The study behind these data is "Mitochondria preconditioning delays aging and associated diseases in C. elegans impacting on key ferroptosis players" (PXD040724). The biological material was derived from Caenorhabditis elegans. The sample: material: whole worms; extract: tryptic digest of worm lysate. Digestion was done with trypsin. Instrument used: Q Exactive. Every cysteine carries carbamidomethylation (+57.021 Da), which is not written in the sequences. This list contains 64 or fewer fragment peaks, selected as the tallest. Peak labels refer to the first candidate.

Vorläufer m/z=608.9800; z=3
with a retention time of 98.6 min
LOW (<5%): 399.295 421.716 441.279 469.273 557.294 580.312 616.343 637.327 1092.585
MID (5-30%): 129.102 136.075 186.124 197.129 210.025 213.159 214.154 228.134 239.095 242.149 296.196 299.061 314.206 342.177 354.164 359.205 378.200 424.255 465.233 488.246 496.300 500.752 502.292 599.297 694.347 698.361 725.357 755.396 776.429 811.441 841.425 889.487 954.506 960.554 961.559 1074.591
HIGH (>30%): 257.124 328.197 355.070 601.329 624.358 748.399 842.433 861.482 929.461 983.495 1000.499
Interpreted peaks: 496.300 y4, 624.358 y6 +GA, 755.396 y7 +M, 378.200 y7^2, 842.433 y8 +S, 421.716 y8^2, 929.461 y9 +S, 465.233 y9^2, 1000.499 y10 +A, 500.752 y10^2, 557.294 y11^2 +I, 242.149 b2 +QI, 354.164 b3-NH3, 580.312 b5-H2O, 694.347 b6-H2O, 214.154 a2, 342.177 int(INN)
Peptide candidates:
* QIEINNIASSMGAHALR	strong, 90%
Modified residues: none; Calculated monoisotopic mass: 1823.9312 Da; Precursor mass error: -7.1 ppm; Matched intensity: 29%; Cleavages seen: 8 of 16; Protein's organism: Caenorhabditis elegans; Observed mass: 1823.918 Da; Residues the ladder does not order: Q1-I2, E3-N6, G12-A13, H14-R17